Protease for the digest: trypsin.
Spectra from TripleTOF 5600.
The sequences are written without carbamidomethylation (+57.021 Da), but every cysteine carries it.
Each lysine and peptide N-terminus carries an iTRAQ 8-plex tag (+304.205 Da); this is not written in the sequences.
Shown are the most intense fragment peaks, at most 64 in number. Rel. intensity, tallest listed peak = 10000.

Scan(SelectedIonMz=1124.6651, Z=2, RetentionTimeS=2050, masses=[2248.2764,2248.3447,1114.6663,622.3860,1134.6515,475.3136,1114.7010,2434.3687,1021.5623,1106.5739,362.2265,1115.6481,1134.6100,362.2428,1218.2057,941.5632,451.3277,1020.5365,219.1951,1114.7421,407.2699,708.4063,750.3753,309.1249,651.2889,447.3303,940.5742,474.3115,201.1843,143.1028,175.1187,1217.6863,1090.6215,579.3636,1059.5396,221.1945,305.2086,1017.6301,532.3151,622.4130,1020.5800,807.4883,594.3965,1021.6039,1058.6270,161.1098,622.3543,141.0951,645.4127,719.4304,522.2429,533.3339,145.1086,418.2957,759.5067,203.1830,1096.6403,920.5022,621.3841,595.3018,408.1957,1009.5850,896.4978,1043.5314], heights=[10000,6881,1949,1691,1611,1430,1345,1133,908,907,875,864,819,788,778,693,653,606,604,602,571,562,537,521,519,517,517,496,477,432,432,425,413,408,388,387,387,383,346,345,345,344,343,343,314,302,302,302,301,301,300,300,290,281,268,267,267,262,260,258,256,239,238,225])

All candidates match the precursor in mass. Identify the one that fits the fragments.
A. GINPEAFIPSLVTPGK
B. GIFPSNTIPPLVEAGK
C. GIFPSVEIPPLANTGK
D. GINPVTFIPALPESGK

B.

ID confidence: very strong, 99%
Fragment matches: [(305.2086, "intact tag"), (362.2265, "b1"), (447.3303, "a2"), (475.3136, "b2"), (579.3636, "y3"), (594.3965, "a3"), (622.3860, "b3"), (708.4063, "y4"), (719.4304, "b4"), (807.4883, "y5"), (920.5022, "b6"), (1017.6301, "y7"), (1021.5623, "b7"), (1096.6403, "y8-H2O"), (1114.6663, "y8"), (1115.6481, "p-H2O++"), (1134.6515, "b8")]